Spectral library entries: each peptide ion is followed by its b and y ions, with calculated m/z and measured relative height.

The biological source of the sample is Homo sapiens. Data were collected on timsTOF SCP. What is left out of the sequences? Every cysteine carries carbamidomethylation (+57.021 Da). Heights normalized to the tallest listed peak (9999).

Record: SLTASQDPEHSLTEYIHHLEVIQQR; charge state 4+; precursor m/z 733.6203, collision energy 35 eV
[
201.123 (5849) b2
302.171 (9999) b3
431.236 (6318) y3
460.240 (3396) b5
511.791 (7924) y8++
533.744 (8207) b10++
544.320 (4150) y4
580.320 (9999) y9++
643.389 (9242) y5
718.394 (5092) y11++
772.431 (4433) y6
782.915 (4812) y12++
885.515 (4245) y7
933.497 (4528) y15++
1022.574 (4716) y8
1066.480 (2264) b10
1115.074 (4904) y18++
1159.633 (2264) y9
]

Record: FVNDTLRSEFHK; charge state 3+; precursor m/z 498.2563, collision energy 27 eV
[
284.172 (1843) y2
361.187 (1843) b3
423.727 (2627) b7++
431.240 (1672) y3
458.754 (2968) y7++
476.214 (1638) b4
509.277 (4401) y8++
560.283 (2866) y4
566.791 (5082) y9++
577.262 (1160) b5
605.299 (2729) b10++
623.812 (9999) y10++
647.315 (3652) y5
673.347 (2286) y11++
673.828 (1433) b11++
803.416 (2184) y6
916.500 (1092) y7
1062.521 (444) b9
]

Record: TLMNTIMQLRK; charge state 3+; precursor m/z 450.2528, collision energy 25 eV
[
215.139 (5815) b2
346.180 (3725) b3
416.298 (654) y3
445.268 (4118) y7++
460.222 (4968) b4
502.289 (9999) y8++
544.357 (1568) y4
567.810 (3921) y9++
624.352 (9345) y10++
675.397 (1503) y5
788.481 (3332) y6
889.529 (3137) y7
]

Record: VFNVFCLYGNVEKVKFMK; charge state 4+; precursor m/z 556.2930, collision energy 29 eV
[
247.144 (7250) b2
361.187 (7470) b3
390.744 (7470) y6++
425.222 (4614) y3
460.255 (6371) b4
553.317 (5605) y4
561.821 (9999) y9++
590.331 (7250) y10++
607.324 (4504) b5
671.863 (6044) y11++
728.405 (5712) y12++
767.354 (6264) b6
780.480 (3625) y6
808.420 (6264) y13++
835.424 (4284) b14++
881.955 (7909) y14++
909.523 (5932) y7
]